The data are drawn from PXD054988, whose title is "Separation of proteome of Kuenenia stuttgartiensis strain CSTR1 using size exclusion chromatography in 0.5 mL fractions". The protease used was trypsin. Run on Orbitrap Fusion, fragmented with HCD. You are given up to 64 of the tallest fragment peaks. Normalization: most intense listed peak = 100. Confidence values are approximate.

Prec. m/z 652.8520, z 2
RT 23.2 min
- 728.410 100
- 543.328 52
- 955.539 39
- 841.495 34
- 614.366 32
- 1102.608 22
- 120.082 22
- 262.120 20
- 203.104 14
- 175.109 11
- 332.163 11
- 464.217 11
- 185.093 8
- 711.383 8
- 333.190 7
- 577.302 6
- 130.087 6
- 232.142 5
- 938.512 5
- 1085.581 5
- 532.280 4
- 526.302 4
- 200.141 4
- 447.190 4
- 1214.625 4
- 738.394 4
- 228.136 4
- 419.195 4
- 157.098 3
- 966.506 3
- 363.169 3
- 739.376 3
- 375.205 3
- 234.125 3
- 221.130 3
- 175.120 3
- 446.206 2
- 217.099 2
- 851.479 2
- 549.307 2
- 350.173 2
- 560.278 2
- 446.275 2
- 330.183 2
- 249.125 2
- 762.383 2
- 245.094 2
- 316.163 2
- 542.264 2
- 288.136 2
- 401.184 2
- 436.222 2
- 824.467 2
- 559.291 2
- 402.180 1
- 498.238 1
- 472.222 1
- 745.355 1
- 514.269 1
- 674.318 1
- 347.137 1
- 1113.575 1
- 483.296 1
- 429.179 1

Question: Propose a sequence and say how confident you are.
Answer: TTFNINAPITGR [high]

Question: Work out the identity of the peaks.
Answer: [(175.120, "y1"), (232.142, "y2"), (333.190, "y3"), (446.275, "y4"), (543.328, "y5"), (614.366, "y6"), (728.410, "y7"), (841.495, "y8"), (955.539, "y9"), (1102.608, "y10"), (203.104, "b2"), (350.173, "b3"), (464.217, "b4"), (577.302, "b5"), (762.383, "b7"), (316.163, "y3-NH3"), (526.302, "y5-NH3"), (711.383, "y7-NH3"), (824.467, "y8-NH3"), (938.512, "y9-NH3"), (1085.581, "y10-NH3"), (185.093, "b2-H2O"), (332.163, "b3-H2O"), (446.206, "b4-H2O"), (447.190, "b4-NH3"), (559.291, "b5-H2O"), (560.278, "b5-NH3"), (674.318, "b6-NH3"), (745.355, "b7-NH3"), (1113.575, "b11-NH3"), (175.109, "a2"), (436.222, "a4"), (549.307, "a5"), (200.141, "internal-NI-CO"), (221.130, "internal-TF-CO"), (228.136, "internal-NI"), (234.125, "internal-FN-CO"), (249.125, "internal-TF"), (262.120, "internal-FN"), (363.169, "internal-TFN"), (375.205, "internal-FNI"), (120.082, "F immonium")]

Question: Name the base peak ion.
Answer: Ion y7 is the peak at m/z 728.410: the last 7 residues (NAPITGR), charge 1+.